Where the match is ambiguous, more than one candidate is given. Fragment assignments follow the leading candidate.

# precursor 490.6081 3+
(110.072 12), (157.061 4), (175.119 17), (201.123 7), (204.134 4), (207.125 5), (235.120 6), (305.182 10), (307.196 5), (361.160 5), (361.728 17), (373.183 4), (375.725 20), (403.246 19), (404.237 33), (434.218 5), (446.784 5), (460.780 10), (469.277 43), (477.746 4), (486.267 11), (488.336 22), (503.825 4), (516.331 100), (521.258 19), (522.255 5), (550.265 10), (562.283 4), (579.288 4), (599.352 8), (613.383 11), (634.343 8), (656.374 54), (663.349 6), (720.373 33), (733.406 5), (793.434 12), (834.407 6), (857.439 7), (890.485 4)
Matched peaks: y1+ +R = 175.119; y4+ +IM[+15.9949]D = 550.265; y5+ +L = 663.349; y6+ +G = 720.373; y7+ +H = 857.439; y8++ +P = 477.746; b3+ +RVF = 403.246; b4+ +I = 516.331; b5+ +P = 613.383; b5++ = 307.196; b6++ +H = 375.725; b7++ +G = 404.237; b8++ +L = 460.780; y3-CH4SO+ = 373.183; y4-CH4SO+ = 486.267; y5-CH4SO+ = 599.352; y6-CH4SO+ = 656.374; y7-CH4SO+ = 793.434; y8-CH4SO+ = 890.485; a4+ = 488.336; precursor-CH4SO+++ = 469.277; int. PH-CO = 207.125; int. PH = 235.120; imm H = 110.072
Call: RVFIPHGLIM[+15.9949]DR
Confidence in the match: 0.99
Modifications: oxidation on M10
Chemical formula: C66H108N20O16S
Calculated mass: 1468.7973 Da
Error: +3.5 ppm
Observed mass: 1468.802 Da
Order not fixed by the main ion series: R1-F3, I9-D11

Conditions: The sample was obtained from Homo sapiens. Fragmentation used: HCD.